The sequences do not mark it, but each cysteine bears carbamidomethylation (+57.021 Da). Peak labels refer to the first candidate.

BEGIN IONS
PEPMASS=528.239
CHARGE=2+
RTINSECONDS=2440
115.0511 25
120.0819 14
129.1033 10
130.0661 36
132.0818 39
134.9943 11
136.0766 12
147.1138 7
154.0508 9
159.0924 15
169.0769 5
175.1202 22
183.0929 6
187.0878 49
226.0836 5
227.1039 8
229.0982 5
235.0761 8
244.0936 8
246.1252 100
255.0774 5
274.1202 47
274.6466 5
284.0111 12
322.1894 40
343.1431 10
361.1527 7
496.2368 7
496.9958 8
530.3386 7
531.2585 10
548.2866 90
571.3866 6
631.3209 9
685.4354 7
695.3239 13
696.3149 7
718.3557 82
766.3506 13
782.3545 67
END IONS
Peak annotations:
- 175.1202: y1
- 322.1894: y2
- 548.2866: y4
- 274.6466: y4^2
- 695.3239: y5
- 782.3545: y6
- 274.1202: b2
- 361.1527: b3
- 531.2585: y4-17
- 631.3209: y5-64
- 718.3557: y6-64
- 343.1431: b3-18
- 246.1252: a2
- 496.2368: precursor-64^2
- 227.1039: PE internal
- 235.0761: SM[Oxidation] internal
- 120.0819: Imm-F
- 159.0924: Imm-W
Likeliest peptide: SWSM[Oxidation]PEFR (almost certain)
Modified residues: oxidation on M4
Protein: Protein RD3 (RD3, Q7Z3Z2)
Location: 183-190
Protein's organism: Homo sapiens
Neutral mass: 1054.463 Da

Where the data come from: Sample species: Homo sapiens. Digestion: trypsin. Fragmentation = HCD.